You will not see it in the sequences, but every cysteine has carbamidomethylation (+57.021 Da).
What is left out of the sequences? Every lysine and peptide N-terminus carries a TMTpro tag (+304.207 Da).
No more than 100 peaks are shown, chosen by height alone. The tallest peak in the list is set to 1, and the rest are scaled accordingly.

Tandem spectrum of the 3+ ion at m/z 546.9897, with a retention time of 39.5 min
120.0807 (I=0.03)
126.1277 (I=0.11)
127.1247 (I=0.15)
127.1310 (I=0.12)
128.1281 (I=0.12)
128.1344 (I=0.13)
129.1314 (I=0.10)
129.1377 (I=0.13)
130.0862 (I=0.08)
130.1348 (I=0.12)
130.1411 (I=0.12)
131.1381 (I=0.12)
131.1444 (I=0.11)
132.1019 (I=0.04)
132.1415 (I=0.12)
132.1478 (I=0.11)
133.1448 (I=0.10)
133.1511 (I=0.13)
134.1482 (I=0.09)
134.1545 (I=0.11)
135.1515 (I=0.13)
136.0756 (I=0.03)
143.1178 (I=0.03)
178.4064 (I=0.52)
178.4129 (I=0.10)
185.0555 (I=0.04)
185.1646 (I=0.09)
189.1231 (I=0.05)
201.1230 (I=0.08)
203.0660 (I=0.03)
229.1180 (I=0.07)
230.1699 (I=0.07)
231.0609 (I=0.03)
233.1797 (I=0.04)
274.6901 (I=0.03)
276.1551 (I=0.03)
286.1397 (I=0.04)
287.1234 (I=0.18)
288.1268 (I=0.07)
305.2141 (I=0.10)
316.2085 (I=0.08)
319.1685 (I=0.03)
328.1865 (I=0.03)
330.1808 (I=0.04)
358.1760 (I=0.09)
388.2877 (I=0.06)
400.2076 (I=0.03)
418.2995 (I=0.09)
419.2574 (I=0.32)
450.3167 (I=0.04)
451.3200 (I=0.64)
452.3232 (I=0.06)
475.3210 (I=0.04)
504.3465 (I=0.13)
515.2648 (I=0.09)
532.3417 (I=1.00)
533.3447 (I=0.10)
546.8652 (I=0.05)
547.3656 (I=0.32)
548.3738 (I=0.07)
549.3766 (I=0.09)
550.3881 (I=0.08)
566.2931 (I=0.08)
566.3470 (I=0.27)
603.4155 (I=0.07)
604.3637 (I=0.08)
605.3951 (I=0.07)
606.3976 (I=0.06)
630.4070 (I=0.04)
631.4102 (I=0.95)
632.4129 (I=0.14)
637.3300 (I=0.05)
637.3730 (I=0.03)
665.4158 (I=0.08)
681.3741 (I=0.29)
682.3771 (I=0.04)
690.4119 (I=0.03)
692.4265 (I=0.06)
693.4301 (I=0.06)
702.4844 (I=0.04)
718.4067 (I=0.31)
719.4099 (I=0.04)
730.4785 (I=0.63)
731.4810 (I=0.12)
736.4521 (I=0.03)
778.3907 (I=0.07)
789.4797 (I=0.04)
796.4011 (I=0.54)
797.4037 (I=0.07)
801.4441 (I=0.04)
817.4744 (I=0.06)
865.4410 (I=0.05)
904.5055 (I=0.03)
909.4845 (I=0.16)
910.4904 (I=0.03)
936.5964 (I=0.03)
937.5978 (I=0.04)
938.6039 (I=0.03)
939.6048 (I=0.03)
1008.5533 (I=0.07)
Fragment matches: 451.3200 y1 +K | 566.3470 y2 +D | 681.3741 y3 +D | 796.4011 y4 +D | 909.4845 y5 +I | 1008.5533 y6 +V | 419.2574 b1 +N | 532.3417 b2 +I | 631.4102 b3 +V | 730.4785 b4 +V | 778.3907 y4-18 | 504.3465 a2 | 603.4155 a3 | 702.4844 a4 | 201.1230 int(ID-28) | 203.0660 int(DD-28) | 229.1180 int(ID) | 231.0609 int(DD) | 328.1865 int(VID) | 305.2141 tag ion | 126.1277 reporter | 127.1247 reporter | 127.1310 reporter | 128.1281 reporter | 128.1344 reporter | 129.1314 reporter | 129.1377 reporter | 130.1348 reporter | 130.1411 reporter | 131.1381 reporter | 131.1444 reporter | 132.1415 reporter | 132.1478 reporter | 133.1448 reporter | 133.1511 reporter | 134.1482 reporter | 134.1545 reporter | 135.1515 reporter | 452.3232 y1 13C | 533.3447 b2 13C | 632.4129 b3 13C | 682.3771 y3 13C | 731.4810 b4 13C | 797.4037 y4 13C | 910.4904 y5 13C
Top candidate: NIVVIDDDK
Certainty: high, 99%
Also possible: nothing close
Modifications: only the fixed ones
Calculated mass: 1637.9485 Da
Precursor mass error: -0.8 ppm
Matched intensity: 67%
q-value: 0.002
Protein match: ETS-related transcription factor Elf-2 (ELF2, Q15723)
Protein's organism: Homo sapiens
Stretches of unproven order: none

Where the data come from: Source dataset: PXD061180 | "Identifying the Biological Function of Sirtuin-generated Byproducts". Source species: Homo sapiens. Sample conditions: strain: HCT116; material: cell lysate; extract: soluble fraction after 48-58 °C heat gradient; multiplexed treatments: water control, O-acetyl-ADP-ribose, ADP-ribose, nicotinamide, NAD, AMP (1 mM each). The proteins were cleaved with trypsin. The mass spectrometer used was Orbitrap Fusion Lumos, with HCD as the fragmentation method.